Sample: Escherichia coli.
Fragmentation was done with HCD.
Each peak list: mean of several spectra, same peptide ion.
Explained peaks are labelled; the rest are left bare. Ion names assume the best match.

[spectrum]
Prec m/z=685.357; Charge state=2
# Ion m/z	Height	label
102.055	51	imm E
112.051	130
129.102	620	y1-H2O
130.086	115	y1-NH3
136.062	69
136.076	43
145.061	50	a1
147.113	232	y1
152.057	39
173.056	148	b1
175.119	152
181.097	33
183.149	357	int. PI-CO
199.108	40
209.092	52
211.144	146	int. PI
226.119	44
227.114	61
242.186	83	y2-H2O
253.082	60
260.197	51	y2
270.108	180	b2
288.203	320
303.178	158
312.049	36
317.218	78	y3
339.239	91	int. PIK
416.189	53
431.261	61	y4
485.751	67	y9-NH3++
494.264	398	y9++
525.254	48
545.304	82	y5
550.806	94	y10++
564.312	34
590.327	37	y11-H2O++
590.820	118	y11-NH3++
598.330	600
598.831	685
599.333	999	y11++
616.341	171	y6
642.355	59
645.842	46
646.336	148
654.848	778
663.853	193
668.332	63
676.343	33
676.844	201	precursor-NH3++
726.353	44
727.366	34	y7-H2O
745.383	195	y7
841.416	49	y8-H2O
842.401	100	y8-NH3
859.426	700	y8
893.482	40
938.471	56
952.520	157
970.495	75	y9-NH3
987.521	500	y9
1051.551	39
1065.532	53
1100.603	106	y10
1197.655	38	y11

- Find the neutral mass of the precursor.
  By the relation M = (m/z − 1.00728) × 2, M is 1368.699 Da.

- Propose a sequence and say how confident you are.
  (carb)-EPIKNEANNGLK, confident

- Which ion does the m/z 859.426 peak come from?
  The ion y8 accounts for m/z 859.426: the last 8 residues (NEANNGLK), charge 1+.

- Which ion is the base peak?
  The identity of the m/z 599.333 peak is y11++: the last 11 residues (PIKNEANNGLK), charge 2+.

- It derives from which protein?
  Peptidyl-prolyl cis-trans isomerase B (ppiB, P23869), residues 66 to 77.

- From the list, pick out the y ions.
  y1, y2, y3, y4, y5, y6, y7, y8, y9, y10 and y11.